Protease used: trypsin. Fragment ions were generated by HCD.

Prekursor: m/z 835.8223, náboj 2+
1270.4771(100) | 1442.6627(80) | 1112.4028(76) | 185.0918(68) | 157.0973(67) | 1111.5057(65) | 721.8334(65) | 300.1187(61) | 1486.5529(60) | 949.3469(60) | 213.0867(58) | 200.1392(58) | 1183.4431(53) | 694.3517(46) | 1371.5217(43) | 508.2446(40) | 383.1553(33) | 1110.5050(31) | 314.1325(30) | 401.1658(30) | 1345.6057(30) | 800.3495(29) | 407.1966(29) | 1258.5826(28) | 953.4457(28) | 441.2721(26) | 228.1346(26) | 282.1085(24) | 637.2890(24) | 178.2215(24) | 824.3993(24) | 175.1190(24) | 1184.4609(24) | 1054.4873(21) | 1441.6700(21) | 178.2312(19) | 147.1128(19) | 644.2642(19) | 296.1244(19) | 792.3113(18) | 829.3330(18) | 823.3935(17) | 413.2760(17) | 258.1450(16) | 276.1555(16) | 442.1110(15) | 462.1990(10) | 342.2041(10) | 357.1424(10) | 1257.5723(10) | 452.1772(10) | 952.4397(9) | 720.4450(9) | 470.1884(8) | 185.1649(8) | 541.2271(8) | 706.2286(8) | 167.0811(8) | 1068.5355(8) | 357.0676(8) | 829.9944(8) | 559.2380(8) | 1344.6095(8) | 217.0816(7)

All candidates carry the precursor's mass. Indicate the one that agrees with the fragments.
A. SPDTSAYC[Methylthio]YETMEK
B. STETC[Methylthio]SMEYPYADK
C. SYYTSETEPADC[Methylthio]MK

Option: A; peptide: SPDTSAYC[Methylthio]YETMEK. Count of matched b and y ions: 17 for A, 2 for B and 2 for C.

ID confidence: very high, 99%
Peak annotations:
mz,ion
147.1128,y1+
157.0973,a2+
167.0811,b2-H2O+
185.0918,b2+
213.0867,internal PD
217.0816,internal DT
258.1450,y2-H2O+
276.1555,y2+
282.1085,b3-H2O+
296.1244,internal PDT-H2O
300.1187,b3+
314.1325,internal PDT
383.1553,b4-H2O+
401.1658,b4+
407.1966,y3+
442.1110,internal C[Methylthio]YE
470.1884,b5-H2O+
508.2446,y4+
541.2271,b6-H2O+
559.2380,b6+
637.2890,y5+
792.3113,y13++
800.3495,y6+
949.3469,y7+
1112.4028,y8+
1183.4431,y9+
1270.4771,y10+
1371.5217,y11+
1486.5529,y12+
Probable second peptide in the scan: NLPSFGTEEPAYSTR (2+, m/z 834.90): y1+ 175.1190, b2+ 228.1346, y6+ 694.3517, y7+ 823.3935, y8+ 952.4397, y10+ 1110.5050, y11+ 1257.5723, y12+ 1344.6095